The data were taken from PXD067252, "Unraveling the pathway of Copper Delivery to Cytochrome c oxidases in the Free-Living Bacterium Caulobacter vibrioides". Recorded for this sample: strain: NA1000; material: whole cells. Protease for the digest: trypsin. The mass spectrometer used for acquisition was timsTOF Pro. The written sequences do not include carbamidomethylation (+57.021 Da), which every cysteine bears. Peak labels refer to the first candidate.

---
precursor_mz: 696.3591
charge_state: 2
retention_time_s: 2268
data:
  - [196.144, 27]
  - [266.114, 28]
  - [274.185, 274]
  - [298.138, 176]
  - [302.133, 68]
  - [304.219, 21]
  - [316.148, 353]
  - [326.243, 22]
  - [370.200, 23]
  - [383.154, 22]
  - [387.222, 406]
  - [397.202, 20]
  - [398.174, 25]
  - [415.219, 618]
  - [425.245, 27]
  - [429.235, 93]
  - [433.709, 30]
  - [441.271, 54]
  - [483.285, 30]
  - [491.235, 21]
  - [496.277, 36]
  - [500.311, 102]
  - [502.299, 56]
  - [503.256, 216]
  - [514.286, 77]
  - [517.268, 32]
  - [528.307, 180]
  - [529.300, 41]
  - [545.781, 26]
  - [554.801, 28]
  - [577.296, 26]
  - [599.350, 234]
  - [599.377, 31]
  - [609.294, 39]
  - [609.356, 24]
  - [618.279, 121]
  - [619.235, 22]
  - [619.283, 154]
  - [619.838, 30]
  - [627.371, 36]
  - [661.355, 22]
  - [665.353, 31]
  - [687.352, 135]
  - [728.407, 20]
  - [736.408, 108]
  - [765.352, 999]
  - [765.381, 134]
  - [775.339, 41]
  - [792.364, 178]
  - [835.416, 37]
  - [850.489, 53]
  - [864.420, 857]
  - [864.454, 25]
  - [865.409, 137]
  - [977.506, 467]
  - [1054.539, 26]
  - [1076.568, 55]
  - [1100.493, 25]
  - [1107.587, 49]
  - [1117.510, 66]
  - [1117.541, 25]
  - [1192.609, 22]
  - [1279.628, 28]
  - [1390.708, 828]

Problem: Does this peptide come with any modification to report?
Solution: No, there is none to report.

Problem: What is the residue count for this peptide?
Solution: 13 amino acid residues.

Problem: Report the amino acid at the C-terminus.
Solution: R, that is, arginine.

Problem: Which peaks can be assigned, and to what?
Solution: [(298.138, "b3-H2O"), (302.133, "int SDV"), (316.148, "b3"), (387.222, "a4"), (415.219, "b4"), (500.311, "a5"), (503.256, "y5"), (528.307, "b5"), (599.377, "a6"), (609.356, "b6-H2O"), (618.279, "y6"), (627.371, "b6"), (687.352, "parent-H2O 2+"), (765.352, "y7"), (864.420, "y8"), (977.506, "y9"), (1076.568, "y10")]

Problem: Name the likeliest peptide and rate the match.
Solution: LSDVIVFDDAAAR (0.99)

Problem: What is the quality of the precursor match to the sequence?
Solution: A theoretical m/z of 696.3619 puts the error at -4.0 ppm.

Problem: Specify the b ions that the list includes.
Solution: b3, b4, b5 and b6.

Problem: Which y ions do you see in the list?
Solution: y5, y6, y7, y8, y9 and y10.

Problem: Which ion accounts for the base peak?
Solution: The annotation at m/z 765.352 is y7, which stands for the last 7 residues (FDDAAAR), charge 1+.